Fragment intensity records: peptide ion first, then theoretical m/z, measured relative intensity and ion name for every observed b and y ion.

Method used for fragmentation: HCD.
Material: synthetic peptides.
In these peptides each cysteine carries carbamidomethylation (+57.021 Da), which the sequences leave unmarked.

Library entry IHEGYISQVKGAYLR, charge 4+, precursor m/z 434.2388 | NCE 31
[
175.119 [0.13] y1
219.111 [0.01] b4 2+
226.137 [0.01] y3 2+
251.150 [0.23] b2
288.203 [0.06] y2
300.642 [0.01] b5 2+
341.198 [0.03] y9 3+
354.214 [0.11] y6 2+
378.893 [0.01] y10 3+
380.193 [0.09] b3
400.701 [0.01] b7 2+
403.748 [0.12] y7 2+
437.214 [0.18] b4
451.266 [0.09] y3
467.777 [0.04] y8 2+
511.293 [1.00] y9 2+
522.303 [0.06] y4
540.955 [0.01] y14 3+
567.835 [0.12] y10 2+
579.325 [0.63] y5
600.278 [0.59] b5
606.822 [0.01] b11 2+
707.420 [0.38] y6
713.362 [0.05] b6
806.488 [0.22] y7
934.547 [0.01] y8
1021.579 [0.01] y9
]

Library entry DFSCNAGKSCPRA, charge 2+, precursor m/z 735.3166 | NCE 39
[
246.156 [0.03] y2
263.103 [0.51] b2
343.209 [0.34] y3
350.135 [0.12] b3
388.198 [0.03] y7 2+
423.716 [0.03] y8 2+
503.239 [0.22] y4
560.753 [0.08] y10 2+
590.271 [0.83] y5
604.269 [0.12] y11 2+
677.803 [0.04] y12 2+
695.245 [0.04] b6
718.366 [0.19] y6
775.388 [1.00] y7
846.425 [0.59] y8
960.468 [0.51] y9
1120.499 [0.20] y10
1207.531 [0.21] y11
]

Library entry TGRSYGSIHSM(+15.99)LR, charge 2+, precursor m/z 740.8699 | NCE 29
[
175.119 [1.00] y1
288.203 [0.15] y2
315.178 [0.86] b3
402.210 [0.19] b4
522.270 [0.13] y4
523.754 [0.23] b10 2+
565.273 [0.24] b5
583.785 [0.14] y10 2+
597.272 [0.29] b11 2+
653.814 [0.41] b12 2+
659.329 [0.29] y5
822.410 [0.25] b8
916.467 [0.27] y8
959.469 [0.39] b9
1079.530 [0.20] y9
1166.562 [0.43] y10
1306.621 [0.14] b12
]

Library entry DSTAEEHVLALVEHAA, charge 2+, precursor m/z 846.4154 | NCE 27
[
161.092 [0.02] y2
203.066 [0.02] b2
298.151 [0.52] y3
304.114 [0.03] b3
375.151 [0.06] b4
427.194 [0.32] y4
504.194 [0.09] b5
526.262 [0.25] y5
530.301 [0.06] y10 2+
583.788 [0.05] b11 2+
594.822 [0.06] y11 2+
633.322 [0.02] b12 2+
639.346 [0.15] y6
659.344 [0.08] y12 2+
694.862 [0.14] y13 2+
697.844 [0.01] b13 2+
710.383 [0.23] y7
745.386 [0.15] y14 2+
766.373 [0.96] b14 2+
770.295 [0.26] b7
788.902 [0.20] y15 2+
801.892 [1.00] b15 2+
823.467 [0.33] y8
869.364 [0.35] b8
922.536 [0.17] y9
982.448 [0.23] b9
1053.485 [0.22] b10
1059.595 [0.16] y10
1166.569 [0.22] b11
1188.637 [0.08] y11
1265.637 [0.16] b12
1317.680 [0.04] y12
1388.717 [0.01] y13
1394.680 [0.18] b13
]

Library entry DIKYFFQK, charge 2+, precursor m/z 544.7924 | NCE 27
[
147.113 [0.21] y1
229.118 [0.13] b2
275.171 [0.08] y2
357.213 [0.04] b3
407.710 [0.01] b6 2+
430.737 [0.98] y6 2+
471.740 [0.01] b7 2+
487.279 [1.00] y7 2+
520.277 [0.10] b4
569.308 [0.28] y4
667.345 [0.09] b5
732.372 [1.00] y5
814.413 [0.10] b6
860.466 [0.68] y6
942.472 [0.08] b7
]

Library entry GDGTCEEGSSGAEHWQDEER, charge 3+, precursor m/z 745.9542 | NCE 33
[
173.056 [0.15] b2
175.119 [0.17] y1
230.077 [0.11] b3
304.162 [0.28] y2
331.125 [0.13] b4
433.204 [0.30] y3
491.155 [0.03] b5
500.218 [0.22] y7 2+
548.231 [0.18] y4
564.739 [0.05] y8 2+
600.257 [0.08] y9 2+
628.768 [0.19] y10 2+
672.284 [0.29] y11 2+
676.290 [0.35] y5
715.800 [0.22] y12 2+
744.311 [1.00] y13 2+
749.241 [0.02] b7
808.832 [0.71] y14 2+
862.369 [0.60] y6
873.354 [0.56] y15 2+
953.369 [0.49] y16 2+
999.428 [0.35] y7
1003.893 [0.04] y17 2+
1032.403 [0.06] y18 2+
1128.470 [0.14] y8
1199.508 [0.05] y9
1256.529 [0.11] y10
1343.561 [0.06] y11
1430.593 [0.02] y12
1487.615 [0.04] y13
1616.657 [0.01] y14
]

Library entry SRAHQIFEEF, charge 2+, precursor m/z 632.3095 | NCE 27
[
166.086 [0.27] y1
244.140 [0.03] b2
290.651 [0.18] b5 2+
295.129 [0.13] y2
315.178 [0.02] b3
347.193 [0.33] b6 2+
420.727 [0.32] b7 2+
424.171 [0.06] y3
452.236 [0.20] b4
485.249 [0.75] b8 2+
549.770 [1.00] b9 2+
571.240 [0.07] y4
580.295 [0.30] b5
684.324 [0.03] y5
693.379 [0.56] b6
840.448 [0.32] b7
969.490 [0.37] b8
1098.533 [0.14] b9
]

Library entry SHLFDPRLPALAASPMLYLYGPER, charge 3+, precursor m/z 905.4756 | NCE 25
[
225.098 [0.36] b2
338.182 [0.22] b3
401.214 [0.05] y3
458.236 [0.13] y4
485.251 [0.04] b4
600.278 [0.39] b5
619.816 [0.41] y10 2+
621.299 [0.16] y5
624.348 [0.11] b11 2+
659.867 [0.29] b12 2+
663.332 [0.11] y11 2+
695.385 [0.48] b13 2+
734.369 [0.12] y13 2+
734.383 [0.12] y6
738.902 [0.51] b14 2+
852.948 [0.12] b16 2+
853.432 [0.11] b7
897.446 [0.28] y7
909.490 [0.19] b17 2+
991.022 [0.17] b18 2+
1010.531 [0.12] y8
1047.564 [0.07] b19 2+
1058.075 [1.00] y19 2+
1115.588 [0.05] y20 2+
1129.096 [0.07] b20 2+
1141.571 [0.06] y9
1189.122 [0.19] y21 2+
1238.624 [0.41] y10
1245.664 [0.29] y22 2+
1325.656 [0.16] y11
1389.764 [0.08] b13
1396.693 [0.07] y12
1476.796 [0.14] b14
]

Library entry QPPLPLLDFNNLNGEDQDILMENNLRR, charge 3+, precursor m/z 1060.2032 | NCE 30
[
175.119 [0.24] y1
226.119 [0.09] b2
323.171 [0.03] b3
444.304 [0.03] y3
466.740 [0.03] y7 2+
523.282 [0.10] y8 2+
579.824 [0.20] y9 2+
672.390 [0.04] y5
701.367 [0.39] y11 2+
823.402 [0.03] y13 2+
851.912 [0.15] y14 2+
908.934 [0.18] y15 2+
965.476 [0.15] y16 2+
1022.497 [0.27] y17 2+
1079.519 [0.24] y18 2+
1153.053 [0.65] y19 2+
1158.641 [0.23] y9
1210.567 [0.53] y20 2+
1267.109 [0.42] y21 2+
1323.651 [0.12] y22 2+
1372.177 [1.00] y23 2+
1401.727 [0.12] y11
1428.719 [0.09] y24 2+
1477.245 [0.88] y25 2+
]

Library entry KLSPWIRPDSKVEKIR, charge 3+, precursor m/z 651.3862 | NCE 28
[
175.119 [0.15] y1
242.186 [0.08] b2
329.218 [0.08] b3
416.298 [0.03] y3
430.272 [0.03] y7 2+
547.311 [0.05] b9 2+
763.944 [0.07] y12 2+
812.470 [0.60] y13 2+
855.986 [1.00] y14 2+
859.536 [0.08] y7
912.528 [0.57] y15 2+
]

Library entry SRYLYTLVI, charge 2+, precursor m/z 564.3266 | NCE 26
[
132.102 [0.16] y1
231.170 [0.21] y2
392.703 [0.05] b6 2+
449.245 [0.12] b7 2+
498.779 [0.03] b8 2+
683.351 [0.05] b5
784.399 [0.24] b6
897.483 [1.00] b7
996.551 [0.28] b8
]

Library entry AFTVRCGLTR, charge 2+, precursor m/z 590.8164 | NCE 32
[
175.119 [1.00] y1
219.113 [0.26] b2
276.167 [0.07] y2
320.160 [0.21] b3
431.240 [0.11] y7 2+
481.764 [0.10] y8 2+
575.330 [0.09] b5
606.303 [0.29] y5
905.466 [0.14] b8
962.520 [0.14] y8
1006.514 [0.22] b9
]

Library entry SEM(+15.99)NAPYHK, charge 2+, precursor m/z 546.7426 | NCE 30
[
147.113 [1.00] y1
217.082 [0.19] b2
284.172 [0.31] y2
438.705 [0.34] y7 2+
544.288 [0.59] y4
615.325 [0.13] y5
729.368 [0.16] y6
876.403 [0.17] y7
]

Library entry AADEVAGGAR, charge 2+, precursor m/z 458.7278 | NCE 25
[
143.081 [0.26] b2
175.119 [0.18] y1
258.108 [0.25] b3
360.199 [0.40] y4
387.151 [0.18] b4
423.209 [0.09] y9 2+
431.236 [1.00] y5
486.219 [0.07] b5
530.305 [0.50] y6
659.347 [0.30] y7
774.374 [0.65] y8
]